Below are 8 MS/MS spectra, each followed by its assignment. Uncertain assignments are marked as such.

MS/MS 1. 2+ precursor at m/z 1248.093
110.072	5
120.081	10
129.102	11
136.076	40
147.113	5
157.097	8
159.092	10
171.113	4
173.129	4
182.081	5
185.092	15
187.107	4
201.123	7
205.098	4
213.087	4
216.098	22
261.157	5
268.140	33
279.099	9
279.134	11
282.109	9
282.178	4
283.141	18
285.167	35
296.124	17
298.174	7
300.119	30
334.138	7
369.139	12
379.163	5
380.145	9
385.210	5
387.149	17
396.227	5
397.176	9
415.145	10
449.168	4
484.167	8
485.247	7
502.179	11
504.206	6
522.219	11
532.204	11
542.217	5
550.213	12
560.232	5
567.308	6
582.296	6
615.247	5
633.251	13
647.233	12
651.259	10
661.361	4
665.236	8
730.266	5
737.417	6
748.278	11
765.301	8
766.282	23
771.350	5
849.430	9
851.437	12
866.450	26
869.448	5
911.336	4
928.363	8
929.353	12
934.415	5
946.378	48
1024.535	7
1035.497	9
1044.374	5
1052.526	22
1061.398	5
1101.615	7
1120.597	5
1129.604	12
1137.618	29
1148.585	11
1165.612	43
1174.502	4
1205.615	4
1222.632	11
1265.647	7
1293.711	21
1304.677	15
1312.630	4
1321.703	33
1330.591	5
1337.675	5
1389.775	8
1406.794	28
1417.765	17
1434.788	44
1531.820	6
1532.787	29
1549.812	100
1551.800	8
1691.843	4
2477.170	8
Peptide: QRPGQGLEWIGDIYPGSGSSNYN, 90%
Formula: C109H159N31O37 | Matched intensity: 26% | From protein: IgA heavy chain VDJ region (X5J5H0) | Termini: one end was not made by the enzyme | Order not fixed by the main ion series: Q1-R2, P3-E8, D12-N21, Y22-N23
Ions assigned:
* 296.124 = y2
* 285.167 = b2
* 866.450 = b8
* 1052.526 = b9
* 1165.612 = b10
* 1222.632 = b11
* 279.099 = y2-NH3
* 268.140 = b2-NH3
* 849.430 = b8-NH3
* 1035.497 = b9-NH3
* 1148.585 = b10-NH3
* 1205.615 = b11-NH3
* 1024.535 = a9
* 1137.618 = a10
* 283.141 = int PGQ
* 136.076 = imm(Y)
* 159.092 = imm(W)

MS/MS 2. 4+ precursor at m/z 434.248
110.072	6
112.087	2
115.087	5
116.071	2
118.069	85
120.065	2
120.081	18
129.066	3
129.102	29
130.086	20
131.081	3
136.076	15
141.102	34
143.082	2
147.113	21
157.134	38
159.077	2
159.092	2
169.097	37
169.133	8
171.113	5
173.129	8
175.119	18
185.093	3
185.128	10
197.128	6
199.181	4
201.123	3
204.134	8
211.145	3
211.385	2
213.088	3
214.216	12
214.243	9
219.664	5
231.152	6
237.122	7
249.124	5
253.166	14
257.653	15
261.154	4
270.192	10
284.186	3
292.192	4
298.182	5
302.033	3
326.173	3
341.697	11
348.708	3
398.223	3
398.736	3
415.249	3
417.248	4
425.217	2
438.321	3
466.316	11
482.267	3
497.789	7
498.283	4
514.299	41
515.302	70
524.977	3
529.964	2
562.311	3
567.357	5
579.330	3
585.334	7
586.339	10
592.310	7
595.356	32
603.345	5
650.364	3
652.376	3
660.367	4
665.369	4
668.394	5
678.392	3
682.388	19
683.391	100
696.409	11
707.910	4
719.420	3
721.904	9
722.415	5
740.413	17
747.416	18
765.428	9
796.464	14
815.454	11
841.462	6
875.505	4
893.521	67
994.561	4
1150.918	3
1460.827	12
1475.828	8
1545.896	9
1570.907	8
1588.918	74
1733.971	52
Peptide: unidentified

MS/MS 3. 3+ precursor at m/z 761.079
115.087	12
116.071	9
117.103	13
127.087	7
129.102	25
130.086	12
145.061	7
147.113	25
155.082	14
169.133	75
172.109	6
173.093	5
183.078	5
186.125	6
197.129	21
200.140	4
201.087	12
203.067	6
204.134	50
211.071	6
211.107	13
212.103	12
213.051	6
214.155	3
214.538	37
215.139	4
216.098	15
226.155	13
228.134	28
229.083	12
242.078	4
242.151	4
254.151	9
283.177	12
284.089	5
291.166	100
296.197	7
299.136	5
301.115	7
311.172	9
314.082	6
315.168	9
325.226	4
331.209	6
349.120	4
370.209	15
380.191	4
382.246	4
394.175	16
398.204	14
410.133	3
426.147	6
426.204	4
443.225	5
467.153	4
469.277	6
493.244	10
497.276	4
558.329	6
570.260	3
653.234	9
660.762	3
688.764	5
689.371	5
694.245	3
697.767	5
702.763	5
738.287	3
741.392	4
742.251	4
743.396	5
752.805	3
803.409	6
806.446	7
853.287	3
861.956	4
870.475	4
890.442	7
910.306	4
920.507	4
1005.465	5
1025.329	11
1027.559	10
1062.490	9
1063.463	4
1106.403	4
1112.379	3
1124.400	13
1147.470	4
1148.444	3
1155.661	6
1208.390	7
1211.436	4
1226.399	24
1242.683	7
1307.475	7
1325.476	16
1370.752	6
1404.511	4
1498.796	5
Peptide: VQSQVQLQQSGAELARPGASVK, 99%
Formula: C96H165N31O33 | Matched intensity: 18% | From protein: Immunoglobulin heavy variable 1-81 (Ighv1-81, A0A075B5Y4) | Termini: one end was not made by the enzyme | Order not fixed by the main ion series: V1-Q2, G11-R16, P17-V21
Ions assigned:
* 147.113 = y1
* 558.329 = y6
* 1155.661 = y12
* 1242.683 = y13
* 1370.752 = y14
* 1498.796 = y15
* 806.446 = y16++
* 870.475 = y17++
* 1027.559 = y20++
* 228.134 = b2
* 315.168 = b3
* 443.225 = b4
* 129.102 = y1-H2O
* 130.086 = y1-NH3
* 741.392 = y15-NH3++
* 861.956 = y17-NH3++
* 211.107 = b2-NH3
* 426.204 = b4-NH3
* 200.140 = a2

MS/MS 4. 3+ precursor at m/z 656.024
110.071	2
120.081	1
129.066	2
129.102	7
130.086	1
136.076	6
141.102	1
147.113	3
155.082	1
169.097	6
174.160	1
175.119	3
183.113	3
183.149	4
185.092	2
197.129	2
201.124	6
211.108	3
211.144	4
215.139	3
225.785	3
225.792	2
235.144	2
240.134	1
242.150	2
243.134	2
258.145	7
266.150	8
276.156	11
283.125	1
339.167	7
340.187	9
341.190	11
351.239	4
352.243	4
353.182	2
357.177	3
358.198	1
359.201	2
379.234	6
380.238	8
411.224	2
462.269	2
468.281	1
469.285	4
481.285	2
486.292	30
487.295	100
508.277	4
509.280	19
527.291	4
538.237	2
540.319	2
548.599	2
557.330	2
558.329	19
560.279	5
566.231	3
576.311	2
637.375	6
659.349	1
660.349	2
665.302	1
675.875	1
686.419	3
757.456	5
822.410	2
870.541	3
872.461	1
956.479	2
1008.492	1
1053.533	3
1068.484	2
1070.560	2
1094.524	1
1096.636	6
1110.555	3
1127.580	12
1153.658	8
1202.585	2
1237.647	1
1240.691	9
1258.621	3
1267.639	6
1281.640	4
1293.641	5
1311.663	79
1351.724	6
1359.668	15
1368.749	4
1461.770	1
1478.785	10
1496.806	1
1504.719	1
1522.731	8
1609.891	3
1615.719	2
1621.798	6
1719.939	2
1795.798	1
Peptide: EVQLQQSGPELAKPGASVK, 75%
Ions assigned:
* 147.113 = y1
* 558.329 = y6
* 686.419 = y7
* 757.456 = y8
* 379.234 = y8++
* 870.541 = y9
* 1096.636 = y11
* 1153.658 = y12
* 1240.691 = y13
* 1368.749 = y14
* 1496.806 = y15
* 1609.891 = y16
* 357.177 = b3
* 129.102 = y1-H2O
* 130.086 = y1-NH3
* 540.319 = y6-H2O
* 1351.724 = y14-NH3
* 675.875 = y14-H2O++
* 1478.785 = y15-H2O
* 1719.939 = y17-H2O
* 211.108 = b2-H2O
* 339.167 = b3-H2O
* 201.124 = a2

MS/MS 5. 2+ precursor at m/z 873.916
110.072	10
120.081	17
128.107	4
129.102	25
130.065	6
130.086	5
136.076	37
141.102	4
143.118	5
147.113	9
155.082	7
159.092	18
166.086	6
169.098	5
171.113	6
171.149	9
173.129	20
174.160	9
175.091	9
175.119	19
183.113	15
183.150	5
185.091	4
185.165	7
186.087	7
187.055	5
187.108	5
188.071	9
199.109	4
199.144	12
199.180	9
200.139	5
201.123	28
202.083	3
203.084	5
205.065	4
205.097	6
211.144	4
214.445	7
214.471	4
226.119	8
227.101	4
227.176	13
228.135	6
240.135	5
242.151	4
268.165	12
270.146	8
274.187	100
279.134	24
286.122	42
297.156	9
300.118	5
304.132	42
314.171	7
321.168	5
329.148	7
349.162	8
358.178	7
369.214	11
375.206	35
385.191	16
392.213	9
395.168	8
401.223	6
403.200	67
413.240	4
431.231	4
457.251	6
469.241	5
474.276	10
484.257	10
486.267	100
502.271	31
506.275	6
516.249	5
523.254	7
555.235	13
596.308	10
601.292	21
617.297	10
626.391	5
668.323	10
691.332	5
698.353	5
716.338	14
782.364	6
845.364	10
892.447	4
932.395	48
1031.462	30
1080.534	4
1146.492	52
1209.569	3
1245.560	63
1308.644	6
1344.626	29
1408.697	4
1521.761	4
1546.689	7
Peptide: VTCVVVDVSEDDPDVR, 99%
Formula: C72H119N19O29S | Matched intensity: 62% | From protein: MAb 110 heavy chain (HC, A0A0F7QZE4) | Order not fixed by the main ion series: V1-T2, E10-D11, P13-D14
Ions assigned:
* 175.119 = y1
* 274.187 = y2
* 486.267 = y4
* 601.292 = y5
* 845.364 = y7
* 932.395 = y8
* 1031.462 = y9
* 1146.492 = y10
* 1245.560 = y11
* 1344.626 = y12
* 201.123 = b2
* 304.132 = b3
* 403.200 = b4
* 502.271 = b5
* 469.241 = y4-NH3
* 183.113 = b2-H2O
* 286.122 = b3-H2O
* 385.191 = b4-H2O
* 484.257 = b5-H2O
* 698.353 = b7-H2O
* 173.129 = a2
* 375.206 = a4
* 474.276 = a5
* 169.098 = int VS-H2O
* 171.149 = int VV-CO
* 175.091 = int CV-CO
* 187.055 = int TC-H2O
* 187.108 = int VS
* 199.144 = int VV
* 203.084 = int CV
* 205.065 = int TC
* 314.171 = int VVD
* 401.223 = int CVVV
* 413.240 = int VVVD

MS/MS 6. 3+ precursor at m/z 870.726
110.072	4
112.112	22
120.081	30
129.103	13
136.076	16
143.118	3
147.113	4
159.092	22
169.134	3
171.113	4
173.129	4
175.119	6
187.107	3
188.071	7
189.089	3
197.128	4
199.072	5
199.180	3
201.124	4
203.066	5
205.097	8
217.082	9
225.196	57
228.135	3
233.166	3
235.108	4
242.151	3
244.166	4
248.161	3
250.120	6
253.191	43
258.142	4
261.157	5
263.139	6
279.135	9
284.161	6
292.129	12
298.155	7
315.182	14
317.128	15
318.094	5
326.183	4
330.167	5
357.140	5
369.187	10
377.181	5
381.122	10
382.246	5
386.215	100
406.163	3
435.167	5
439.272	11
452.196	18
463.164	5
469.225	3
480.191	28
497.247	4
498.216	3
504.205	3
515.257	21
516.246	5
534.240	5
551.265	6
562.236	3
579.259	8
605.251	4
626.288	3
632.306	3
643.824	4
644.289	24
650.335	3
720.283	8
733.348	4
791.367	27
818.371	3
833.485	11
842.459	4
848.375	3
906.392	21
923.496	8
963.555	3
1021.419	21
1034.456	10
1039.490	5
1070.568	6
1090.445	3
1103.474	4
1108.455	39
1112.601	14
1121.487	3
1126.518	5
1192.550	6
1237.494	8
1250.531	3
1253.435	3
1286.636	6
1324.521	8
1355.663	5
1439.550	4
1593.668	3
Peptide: (+26)-LLWKPSGDFTDSESDDFEEPGGR, 80%
Ions assigned:
* 175.119 = y1
* 386.215 = y4
* 515.257 = y5
* 791.367 = y7
* 906.392 = y8
* 1021.419 = y9
* 1108.455 = y10
* 1237.494 = y11
* 1324.521 = y12
* 1439.550 = y13
* 720.283 = y13++
* 253.191 = b2
* 439.272 = b3
* 923.496 = b8
* 1070.568 = b9
* 1286.636 = b11
* 643.824 = b11++
* 369.187 = y4-NH3
* 497.247 = y5-H2O
* 626.288 = y6-H2O
* 1090.445 = y10-H2O
* 1355.663 = b12-H2O
* 112.112 = a1
* 225.196 = a2
* 189.089 = int TD-CO
* 199.072 = int TD-H2O
* 203.066 = int DS
* 217.082 = int TD
* 315.182 = int WK
* 318.094 = int SDD
* 357.140 = int PSGD
* 406.163 = int FEE
* 504.205 = int PSGDF
* 120.081 = imm(F)
* 159.092 = imm(W)

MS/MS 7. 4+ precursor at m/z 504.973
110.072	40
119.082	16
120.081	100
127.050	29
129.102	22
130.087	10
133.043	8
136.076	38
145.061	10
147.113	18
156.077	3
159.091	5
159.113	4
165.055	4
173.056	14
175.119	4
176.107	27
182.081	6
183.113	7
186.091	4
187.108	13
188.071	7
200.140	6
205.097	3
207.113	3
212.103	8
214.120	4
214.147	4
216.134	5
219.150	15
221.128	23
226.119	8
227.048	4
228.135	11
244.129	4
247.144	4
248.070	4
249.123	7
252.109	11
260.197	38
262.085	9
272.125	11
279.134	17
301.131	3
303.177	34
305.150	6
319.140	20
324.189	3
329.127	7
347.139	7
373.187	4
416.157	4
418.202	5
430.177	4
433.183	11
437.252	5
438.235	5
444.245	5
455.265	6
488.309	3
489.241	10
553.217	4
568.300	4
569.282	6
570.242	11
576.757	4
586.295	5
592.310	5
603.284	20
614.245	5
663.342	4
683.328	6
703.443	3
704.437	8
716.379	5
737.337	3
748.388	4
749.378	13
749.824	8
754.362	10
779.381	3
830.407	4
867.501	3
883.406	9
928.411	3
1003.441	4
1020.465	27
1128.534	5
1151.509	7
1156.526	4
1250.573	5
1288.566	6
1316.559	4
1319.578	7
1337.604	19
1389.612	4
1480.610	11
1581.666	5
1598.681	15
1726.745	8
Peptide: GDVFTC(cam)SVMHEALHNHY, 99%
Formula: C87H125N25O27S2 | Matched intensity: 51% | Termini: one end was not made by the enzyme | Order not fixed by the main ion series: G1-D2, T5-C6
Ions assigned:
* 182.081 = y1
* 319.140 = y2
* 433.183 = y3
* 570.242 = y4
* 683.328 = y5
* 754.362 = y6
* 883.406 = y7
* 1020.465 = y8
* 1151.509 = y9
* 1250.573 = y10
* 1337.604 = y11
* 1598.681 = y13
* 173.056 = b2
* 272.125 = b3
* 301.131 = y2-H2O
* 416.157 = y3-NH3
* 553.217 = y4-NH3
* 737.337 = y6-NH3
* 1003.441 = y8-NH3
* 1480.610 = y12-NH3
* 1581.666 = y13-NH3
* 145.061 = a2
* 244.129 = a3
* 159.113 = int SV-CO
* 187.108 = int SV
* 219.150 = int VF-CO
* 221.128 = int FT-CO
* 247.144 = int VF
* 248.070 = int C(cam)S
* 249.123 = int FT
* 252.109 = int HN
* 262.085 = int TC(cam)
* 329.127 = int C(cam)SV-H2O
* 347.139 = int C(cam)SV
* 110.072 = imm(H)
* 120.081 = imm(F)
* 133.043 = imm(C(cam))
* 136.076 = imm(Y)

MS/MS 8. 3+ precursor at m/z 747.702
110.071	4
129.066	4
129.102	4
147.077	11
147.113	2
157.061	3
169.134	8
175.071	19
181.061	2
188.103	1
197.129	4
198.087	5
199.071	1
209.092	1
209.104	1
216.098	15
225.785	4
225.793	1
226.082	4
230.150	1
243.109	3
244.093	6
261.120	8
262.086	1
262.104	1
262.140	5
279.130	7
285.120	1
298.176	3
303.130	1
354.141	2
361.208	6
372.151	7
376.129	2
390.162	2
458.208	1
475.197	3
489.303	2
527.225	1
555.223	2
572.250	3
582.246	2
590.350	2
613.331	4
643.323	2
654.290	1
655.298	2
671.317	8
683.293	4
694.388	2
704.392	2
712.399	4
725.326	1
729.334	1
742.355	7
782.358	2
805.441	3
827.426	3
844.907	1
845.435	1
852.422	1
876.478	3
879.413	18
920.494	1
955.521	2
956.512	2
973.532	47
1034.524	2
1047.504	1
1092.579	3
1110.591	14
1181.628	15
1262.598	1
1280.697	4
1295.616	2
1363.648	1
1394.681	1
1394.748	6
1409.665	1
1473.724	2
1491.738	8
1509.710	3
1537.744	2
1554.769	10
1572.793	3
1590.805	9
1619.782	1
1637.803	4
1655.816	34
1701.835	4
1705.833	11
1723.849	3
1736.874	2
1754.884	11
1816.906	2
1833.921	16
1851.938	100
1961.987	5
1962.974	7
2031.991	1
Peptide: SSSQPVTC(cam)NVAHPATNTKVDK, 99%
Formula: C92H153N29O34S | Matched intensity: 73% | Termini: one end was not made by the enzyme | Order not fixed by the main ion series: none
Ions assigned:
* 147.113 = y1
* 262.140 = y2
* 361.208 = y3
* 489.303 = y4
* 590.350 = y5
* 704.392 = y6
* 805.441 = y7
* 876.478 = y8
* 973.532 = y9
* 1110.591 = y10
* 1181.628 = y11
* 1280.697 = y12
* 1394.748 = y13
* 1554.769 = y14
* 1655.816 = y15
* 1754.884 = y16
* 1851.938 = y17
* 175.071 = b2
* 262.104 = b3
* 390.162 = b4
* 129.102 = y1-H2O
* 955.521 = y9-H2O
* 956.512 = y9-NH3
* 1092.579 = y10-H2O
* 1537.744 = y14-NH3
* 1637.803 = y15-H2O
* 1736.874 = y16-H2O
* 1833.921 = y17-H2O
* 1962.974 = y18-NH3
* 157.061 = b2-H2O
* 244.093 = b3-H2O
* 372.151 = b4-H2O
* 147.077 = a2
* 169.134 = int PV-CO
* 188.103 = int SQ-CO
* 197.129 = int PV
* 198.087 = int SQ-H2O
* 209.104 = int AH
* 216.098 = int SQ
* 230.150 = int TK
* 262.086 = int TC(cam)
* 285.120 = int SSQ-H2O
* 298.176 = int PVT
* 303.130 = int SSQ
* 376.129 = int TC(cam)N
* 458.208 = int PVTC(cam)
* 475.197 = int VTC(cam)N
* 572.250 = int PVTC(cam)N
* 613.331 = int PATNTK
* 671.317 = int PVTC(cam)NV
* 110.071 = imm(H)

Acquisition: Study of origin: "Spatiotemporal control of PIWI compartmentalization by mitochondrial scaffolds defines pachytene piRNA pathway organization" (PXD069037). Taxon: Mus musculus. Testis lysates immunoprecipitated with anti-ASZ1 or rabbit IgG on Protein A agarose; SDS elution, SP3 trypsin digestion; C18 PepMap 35-min gradient; Q Exactive HF-X, top-10 HCD DDA. Enzyme used for proteolysis: trypsin. Fragments with a clear isotope pattern were recalculated as singly charged ions.